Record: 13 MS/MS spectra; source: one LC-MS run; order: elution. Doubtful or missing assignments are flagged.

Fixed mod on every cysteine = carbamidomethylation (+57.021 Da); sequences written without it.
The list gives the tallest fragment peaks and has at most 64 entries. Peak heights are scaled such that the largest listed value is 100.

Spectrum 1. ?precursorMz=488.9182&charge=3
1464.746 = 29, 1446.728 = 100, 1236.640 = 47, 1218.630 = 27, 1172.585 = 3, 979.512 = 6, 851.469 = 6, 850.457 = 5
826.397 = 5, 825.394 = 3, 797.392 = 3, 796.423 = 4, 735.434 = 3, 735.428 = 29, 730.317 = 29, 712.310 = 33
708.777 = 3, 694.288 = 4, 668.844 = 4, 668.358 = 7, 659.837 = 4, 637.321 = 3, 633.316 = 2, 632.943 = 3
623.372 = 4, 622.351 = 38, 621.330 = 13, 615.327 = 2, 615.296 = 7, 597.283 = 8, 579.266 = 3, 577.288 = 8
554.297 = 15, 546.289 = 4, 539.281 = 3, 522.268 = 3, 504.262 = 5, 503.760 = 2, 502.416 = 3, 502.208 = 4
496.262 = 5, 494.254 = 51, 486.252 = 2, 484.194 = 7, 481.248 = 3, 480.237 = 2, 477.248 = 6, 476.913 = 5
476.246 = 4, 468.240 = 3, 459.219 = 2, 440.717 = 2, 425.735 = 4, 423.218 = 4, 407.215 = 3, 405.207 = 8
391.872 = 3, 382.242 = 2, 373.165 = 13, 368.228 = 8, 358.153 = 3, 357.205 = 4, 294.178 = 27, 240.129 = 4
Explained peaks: 294.18 is y(2) +FK, 423.22 is y(3) +E, 494.25 is y(4) +A, 622.35 is y(5) +K, 735.43 is y(6) +I, 368.23 is y(6)^2, 850.46 is y(7) +D, 425.74 is y(7)^2, 979.51 is y(8) +E, 554.30 is y(9)^2 +K, 1236.64 is y(10) +E, 668.36 is y(11)^2 +V, 358.15 is b(3) +EVE, 486.25 is b(4) +K, 615.30 is b(5) +E, 730.32 is b(6) +D, 659.84 is b(11)^2, 405.21 is y(3)-18, 476.25 is y(4)-18, 481.25 is y(8)-18^2, 1218.63 is y(10)-18, 468.24 is b(4)-18, 597.28 is b(5)-18, 712.31 is b(6)-18, 825.39 is b(7)-18, 477.25 is b(8)-18^2, 577.29 is b(10)-18^2, 1464.75 is precursor, 502.21 is EKED internal
Best hit: EVEKEDIKAEFK [99%]
Precursor neutral mass: 1463.733 Da

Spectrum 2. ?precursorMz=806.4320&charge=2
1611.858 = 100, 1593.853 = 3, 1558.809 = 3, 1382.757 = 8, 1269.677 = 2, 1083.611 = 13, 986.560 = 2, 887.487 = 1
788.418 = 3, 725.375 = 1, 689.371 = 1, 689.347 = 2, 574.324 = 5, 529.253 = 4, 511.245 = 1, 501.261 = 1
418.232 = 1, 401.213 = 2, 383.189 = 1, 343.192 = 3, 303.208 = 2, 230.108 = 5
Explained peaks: 303.21 is y(2) +KR, 418.23 is y(3) +D, 574.32 is y(5) +GV, 689.35 is y(6) +D, 788.42 is y(7) +V, 887.49 is y(8) +V, 986.56 is y(9) +V, 1083.61 is y(10) +P, 1269.68 is y(12) +GE, 1382.76 is y(13) +L, 230.11 is b(2) +TQ, 343.19 is b(3) +L, 529.25 is b(5) +GE, 725.38 is b(7) +PV, 401.21 is y(3)-17, 383.19 is b(4)-17, 511.25 is b(5)-18, 501.26 is a(5), 1611.86 is precursor
Best hit: TQLGEPVVVDGVDKR [99%]
Precursor neutral mass: 1610.849 Da

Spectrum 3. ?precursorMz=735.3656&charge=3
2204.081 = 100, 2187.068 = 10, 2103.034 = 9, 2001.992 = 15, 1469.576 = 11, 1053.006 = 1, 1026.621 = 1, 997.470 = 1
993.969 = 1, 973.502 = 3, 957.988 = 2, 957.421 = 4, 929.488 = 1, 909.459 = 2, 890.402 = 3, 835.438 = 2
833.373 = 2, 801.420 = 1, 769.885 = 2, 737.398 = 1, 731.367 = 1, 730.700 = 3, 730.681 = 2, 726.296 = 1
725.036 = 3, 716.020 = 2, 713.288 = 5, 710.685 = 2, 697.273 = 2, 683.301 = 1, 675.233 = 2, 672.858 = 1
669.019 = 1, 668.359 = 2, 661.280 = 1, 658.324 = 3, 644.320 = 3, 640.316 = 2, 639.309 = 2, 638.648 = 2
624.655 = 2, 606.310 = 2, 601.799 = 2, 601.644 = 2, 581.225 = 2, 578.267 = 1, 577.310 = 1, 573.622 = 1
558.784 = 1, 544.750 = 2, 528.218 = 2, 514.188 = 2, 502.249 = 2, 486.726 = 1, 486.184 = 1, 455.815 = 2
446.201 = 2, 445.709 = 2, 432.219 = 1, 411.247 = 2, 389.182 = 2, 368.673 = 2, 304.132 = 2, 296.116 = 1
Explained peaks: 639.31 is y(5), 890.40 is y(8) +GGH, 445.71 is y(8)^2, 502.25 is y(9)^2 +L, 558.78 is y(10)^2 +I, 801.42 is y(14)^2, 644.32 is y(17)^3 +NTN, 2001.99 is y(18) +A, 2103.03 is y(19) +T, 957.42 is b(9)-18, 2204.08 is precursor
Best hit: TTANTNEDKLILGGHEFTSR [90%]
Precursor neutral mass: 2203.075 Da

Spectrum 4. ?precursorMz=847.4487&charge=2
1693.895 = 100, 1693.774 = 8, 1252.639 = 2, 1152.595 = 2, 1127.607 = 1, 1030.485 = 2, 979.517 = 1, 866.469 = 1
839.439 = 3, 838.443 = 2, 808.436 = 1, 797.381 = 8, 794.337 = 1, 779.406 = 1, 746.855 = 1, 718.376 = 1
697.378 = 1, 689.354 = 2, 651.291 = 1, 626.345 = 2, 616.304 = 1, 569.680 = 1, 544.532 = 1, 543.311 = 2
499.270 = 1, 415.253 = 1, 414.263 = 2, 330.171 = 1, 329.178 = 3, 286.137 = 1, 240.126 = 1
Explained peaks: 979.52 is y(8), 1252.64 is y(11) +TTA, 329.18 is b(3) +AKE, 543.31 is b(5) +IT, 626.35 is b(6)-18, 697.38 is b(7)-18, 838.44 is precursor-18^2, 1693.90 is precursor
Best hit: AKEITTANFETEVLK [90%]
Precursor neutral mass: 1692.883 Da

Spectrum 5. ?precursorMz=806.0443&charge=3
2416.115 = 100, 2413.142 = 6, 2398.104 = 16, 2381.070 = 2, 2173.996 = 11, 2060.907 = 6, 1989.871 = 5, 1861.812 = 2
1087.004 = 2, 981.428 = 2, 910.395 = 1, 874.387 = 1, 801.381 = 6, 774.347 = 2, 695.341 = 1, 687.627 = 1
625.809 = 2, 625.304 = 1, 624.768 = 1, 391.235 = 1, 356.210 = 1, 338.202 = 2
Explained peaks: 391.24 is y(3) +LMK, 910.40 is y(7), 981.43 is y(8) +A, 774.35 is y(12)^2, 874.39 is y(14)^2 +AE, 1861.81 is y(15) +N, 1989.87 is y(16) +Q, 2060.91 is y(17) +A, 2174.00 is y(18) +L, 625.30 is b(11)^2, 338.20 is b(3)-18, 2416.12 is precursor
Best hit: ELLAQNAEHKDWACTEELMK [99%]
Precursor neutral mass: 2415.111 Da

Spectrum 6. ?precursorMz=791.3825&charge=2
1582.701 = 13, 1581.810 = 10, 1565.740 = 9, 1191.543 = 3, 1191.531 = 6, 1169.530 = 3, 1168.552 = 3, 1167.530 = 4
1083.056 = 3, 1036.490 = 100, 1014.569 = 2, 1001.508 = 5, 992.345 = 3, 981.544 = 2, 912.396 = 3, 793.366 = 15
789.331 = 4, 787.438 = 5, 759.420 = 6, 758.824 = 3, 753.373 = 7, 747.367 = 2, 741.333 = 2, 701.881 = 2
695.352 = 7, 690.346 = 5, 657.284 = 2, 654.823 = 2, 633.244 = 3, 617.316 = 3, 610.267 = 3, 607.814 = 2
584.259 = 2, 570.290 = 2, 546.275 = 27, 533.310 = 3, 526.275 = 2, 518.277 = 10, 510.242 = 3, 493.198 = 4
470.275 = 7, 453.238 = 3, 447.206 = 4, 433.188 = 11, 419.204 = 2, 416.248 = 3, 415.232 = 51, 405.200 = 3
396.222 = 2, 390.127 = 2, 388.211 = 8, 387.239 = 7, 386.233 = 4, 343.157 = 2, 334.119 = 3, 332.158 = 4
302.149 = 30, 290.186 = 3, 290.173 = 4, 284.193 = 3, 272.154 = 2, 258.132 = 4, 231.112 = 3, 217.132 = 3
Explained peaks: 753.37 is y(7), 1036.49 is y(10) +PGE, 1167.53 is y(11) +M, 690.35 is y(13)^2 +VL, 302.15 is b(3) +AMV, 415.23 is b(4) +L, 546.28 is b(5) +M, 386.23 is y(4)-18, 387.24 is a(4), 518.28 is a(5), 633.24 is PGEGYE internal
Best hit: AMVLMPGEGYEGVTK [90%]
Precursor neutral mass: 1580.750 Da

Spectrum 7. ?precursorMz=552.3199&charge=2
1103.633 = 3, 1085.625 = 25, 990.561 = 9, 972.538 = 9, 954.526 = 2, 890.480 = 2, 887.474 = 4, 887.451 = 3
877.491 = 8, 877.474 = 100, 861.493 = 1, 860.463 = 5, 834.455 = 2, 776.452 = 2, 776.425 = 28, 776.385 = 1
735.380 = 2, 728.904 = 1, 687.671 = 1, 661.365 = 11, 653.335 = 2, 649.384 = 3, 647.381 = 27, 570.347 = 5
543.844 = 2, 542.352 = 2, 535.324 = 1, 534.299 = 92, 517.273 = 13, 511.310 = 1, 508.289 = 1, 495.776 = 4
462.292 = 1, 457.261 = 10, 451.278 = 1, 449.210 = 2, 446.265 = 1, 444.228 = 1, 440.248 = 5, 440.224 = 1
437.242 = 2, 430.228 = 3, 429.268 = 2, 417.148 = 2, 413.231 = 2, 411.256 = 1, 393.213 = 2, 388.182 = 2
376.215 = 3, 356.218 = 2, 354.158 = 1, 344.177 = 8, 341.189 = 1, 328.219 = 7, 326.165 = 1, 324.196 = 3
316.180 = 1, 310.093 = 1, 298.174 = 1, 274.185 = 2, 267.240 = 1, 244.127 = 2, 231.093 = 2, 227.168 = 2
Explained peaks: 274.19 is y(2) +VR, 437.24 is y(3) +Y, 534.30 is y(4) +P, 647.38 is y(5) +I, 324.20 is y(5)^2, 776.43 is y(6) +E, 877.47 is y(7) +T, 990.56 is y(8) +L, 495.78 is y(8)^2, 328.22 is b(3) +ILT, 457.26 is b(4) +E, 570.35 is b(5) +I, 517.27 is y(4)-17, 860.46 is y(7)-17, 430.23 is y(7)-18^2, 972.54 is y(8)-18, 649.38 is b(6)-18, 429.27 is a(4), 542.35 is a(5), 1103.63 is precursor, 344.18 is LTE internal
Best hit: ILTEIPYVR [99%]
Precursor neutral mass: 1102.625 Da

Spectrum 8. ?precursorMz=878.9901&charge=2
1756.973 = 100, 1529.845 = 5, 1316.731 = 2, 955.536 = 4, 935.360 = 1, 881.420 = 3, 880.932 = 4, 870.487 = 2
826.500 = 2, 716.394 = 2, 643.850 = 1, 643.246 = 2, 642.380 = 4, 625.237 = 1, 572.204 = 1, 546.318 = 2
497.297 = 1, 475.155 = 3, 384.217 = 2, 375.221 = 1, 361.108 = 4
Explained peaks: 546.32 is y(5), 1529.85 is y(15), 384.22 is b(4), 642.38 is y(6)-17, 870.49 is precursor-17^2, 1756.97 is precursor
Best hit: NIVGIKEATGDLSQIAK [60%]; alternatively something unlisted [40%]
Precursor neutral mass: 1755.966 Da

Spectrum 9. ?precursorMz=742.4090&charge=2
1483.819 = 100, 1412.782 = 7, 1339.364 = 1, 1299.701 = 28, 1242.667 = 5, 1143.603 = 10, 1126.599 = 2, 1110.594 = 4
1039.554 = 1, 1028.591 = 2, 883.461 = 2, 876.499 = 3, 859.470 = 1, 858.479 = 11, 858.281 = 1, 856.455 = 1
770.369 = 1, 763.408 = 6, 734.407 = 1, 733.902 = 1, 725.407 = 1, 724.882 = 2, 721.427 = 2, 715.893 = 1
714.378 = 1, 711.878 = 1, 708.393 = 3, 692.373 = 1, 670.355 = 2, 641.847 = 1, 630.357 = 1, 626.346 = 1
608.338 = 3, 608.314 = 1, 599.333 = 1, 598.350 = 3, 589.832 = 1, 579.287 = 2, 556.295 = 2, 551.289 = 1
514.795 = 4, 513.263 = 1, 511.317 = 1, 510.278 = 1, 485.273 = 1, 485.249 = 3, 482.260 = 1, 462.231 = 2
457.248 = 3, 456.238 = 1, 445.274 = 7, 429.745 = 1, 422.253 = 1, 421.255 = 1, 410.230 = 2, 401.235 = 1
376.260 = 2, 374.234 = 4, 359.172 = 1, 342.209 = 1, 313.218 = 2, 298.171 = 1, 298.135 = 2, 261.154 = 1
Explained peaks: 261.15 is y(2) +NK, 374.23 is y(3) +L, 445.27 is y(4) +A, 608.34 is y(5) +Y, 721.43 is y(6) +L, 858.48 is y(7) +H, 429.75 is y(7)^2, 1028.59 is y(9) +GI, 514.80 is y(9)^2, 1143.60 is y(10) +D, 1242.67 is y(11) +V, 1299.70 is y(12) +G, 1412.78 is y(13) +L, 456.24 is b(5), 513.26 is b(6) +G, 626.35 is b(7) +I, 763.41 is b(8) +H, 876.50 is b(9) +L, 1039.55 is b(10) +Y, 1110.59 is b(11) +A, 1126.60 is y(10)-17, 641.85 is y(12)-17^2, 485.27 is a(6), 598.35 is a(7), 733.90 is precursor-17^2, 1483.82 is precursor, 421.26 is GIHL internal, 462.23 is YALN internal, 485.25 is HLYA internal, 734.41 is precursor-17^2 iso1
Best hit: ALGVDGIHLYALNK [99%]
Precursor neutral mass: 1482.803 Da

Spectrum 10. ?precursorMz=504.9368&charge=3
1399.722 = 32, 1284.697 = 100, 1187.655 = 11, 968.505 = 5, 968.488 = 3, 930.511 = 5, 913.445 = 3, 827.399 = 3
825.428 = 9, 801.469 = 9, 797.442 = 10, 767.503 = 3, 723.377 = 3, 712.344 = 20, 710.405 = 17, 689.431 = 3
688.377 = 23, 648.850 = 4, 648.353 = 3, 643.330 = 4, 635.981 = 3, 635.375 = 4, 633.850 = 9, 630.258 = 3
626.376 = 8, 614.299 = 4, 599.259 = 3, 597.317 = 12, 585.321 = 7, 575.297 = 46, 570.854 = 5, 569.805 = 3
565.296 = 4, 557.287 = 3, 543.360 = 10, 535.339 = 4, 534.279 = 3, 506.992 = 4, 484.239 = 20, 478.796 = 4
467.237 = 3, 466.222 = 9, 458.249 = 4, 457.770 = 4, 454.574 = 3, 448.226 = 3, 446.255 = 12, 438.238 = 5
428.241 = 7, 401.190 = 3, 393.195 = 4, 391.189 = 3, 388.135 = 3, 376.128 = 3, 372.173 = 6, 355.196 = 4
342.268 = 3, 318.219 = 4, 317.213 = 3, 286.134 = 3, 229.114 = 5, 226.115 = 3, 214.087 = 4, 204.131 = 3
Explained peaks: 204.13 is y(2) +GK, 317.21 is y(3) +I, 446.26 is y(4) +E, 575.30 is y(5) +E, 688.38 is y(6) +L, 801.47 is y(7) +I, 930.51 is y(8) +E, 1187.66 is y(10) +KE, 1284.70 is y(11) +P, 1399.72 is y(12) +D, 229.11 is b(2) +LD, 712.34 is b(6), 825.43 is b(7) +I, 534.28 is b(9)^2 +LE, 428.24 is y(4)-18, 557.29 is y(5)-18, 585.32 is y(10)-18^2, 633.85 is y(11)-18^2, 565.30 is b(5)-18, 355.20 is PKE internal, 372.17 is EEI internal, 597.32 is PKEEI internal, 710.41 is PKEEIL internal
Best hit: LDPKEEILEEIGK [99%]
Precursor neutral mass: 1511.789 Da

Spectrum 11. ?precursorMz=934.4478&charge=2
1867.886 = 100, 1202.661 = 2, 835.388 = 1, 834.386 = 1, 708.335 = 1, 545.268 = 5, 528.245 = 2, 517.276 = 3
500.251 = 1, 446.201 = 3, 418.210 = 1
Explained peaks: 834.39 is y(15)^2, 446.20 is b(4), 545.27 is b(5) +V, 528.25 is b(5)-17, 418.21 is a(4), 1867.89 is precursor
Best hit: SLMNVPFVTGDKDMDAK [60%]; alternatively something unlisted [40%]
Precursor neutral mass: 1866.881 Da

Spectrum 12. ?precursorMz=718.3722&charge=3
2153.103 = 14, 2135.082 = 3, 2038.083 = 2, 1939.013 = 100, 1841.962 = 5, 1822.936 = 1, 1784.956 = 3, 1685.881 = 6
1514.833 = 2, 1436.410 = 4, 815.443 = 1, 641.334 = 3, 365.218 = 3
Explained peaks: 1685.88 is y(15), 1784.96 is y(16) +V, 1841.96 is y(17) +G, 1939.01 is y(18) +P, 2038.08 is y(19) +V, 2153.10 is precursor
Best hit: DVPGVGDDALKDLDERGIIR [90%]
Precursor neutral mass: 2152.095 Da

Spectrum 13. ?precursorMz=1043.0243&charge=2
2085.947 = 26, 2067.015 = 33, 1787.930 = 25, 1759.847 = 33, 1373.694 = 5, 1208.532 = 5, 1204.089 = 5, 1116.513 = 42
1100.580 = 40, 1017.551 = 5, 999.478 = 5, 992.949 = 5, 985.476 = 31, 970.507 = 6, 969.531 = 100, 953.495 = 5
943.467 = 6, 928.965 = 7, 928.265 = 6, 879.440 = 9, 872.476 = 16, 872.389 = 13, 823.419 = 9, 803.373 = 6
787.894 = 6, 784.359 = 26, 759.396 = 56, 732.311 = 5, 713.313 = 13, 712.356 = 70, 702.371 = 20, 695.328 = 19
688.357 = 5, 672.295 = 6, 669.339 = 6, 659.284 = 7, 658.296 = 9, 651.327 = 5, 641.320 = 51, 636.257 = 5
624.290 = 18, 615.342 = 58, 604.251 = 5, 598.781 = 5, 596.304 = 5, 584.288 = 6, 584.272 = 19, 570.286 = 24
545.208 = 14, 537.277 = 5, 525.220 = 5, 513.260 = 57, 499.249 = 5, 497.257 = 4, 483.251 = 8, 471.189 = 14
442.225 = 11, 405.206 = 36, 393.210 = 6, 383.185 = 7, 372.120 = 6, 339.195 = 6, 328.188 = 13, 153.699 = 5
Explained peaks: 405.21 is y(4), 615.34 is y(6) +PI, 702.37 is y(7) +S, 759.40 is y(8) +G, 872.48 is y(9) +L, 969.53 is y(10) +P, 1100.58 is y(11) +M, 1373.69 is y(13) +CI, 879.44 is y(18)^2, 928.97 is y(19)^2 +V, 328.19 is b(3) +DLV, 442.23 is b(4) +N, 513.26 is b(5) +A, 570.29 is b(6) +G, 641.32 is b(7) +A, 712.36 is b(8) +A, 872.39 is b(9) +C, 985.48 is b(10) +I, 1116.51 is b(11) +M, 624.29 is b(7)-17, 695.33 is b(8)-17
Best hit: DLVNAGAACIMPLGSPIGSNK [99%]
Precursor neutral mass: 2084.034 Da

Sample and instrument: Proteins were proteolysed with trypsin.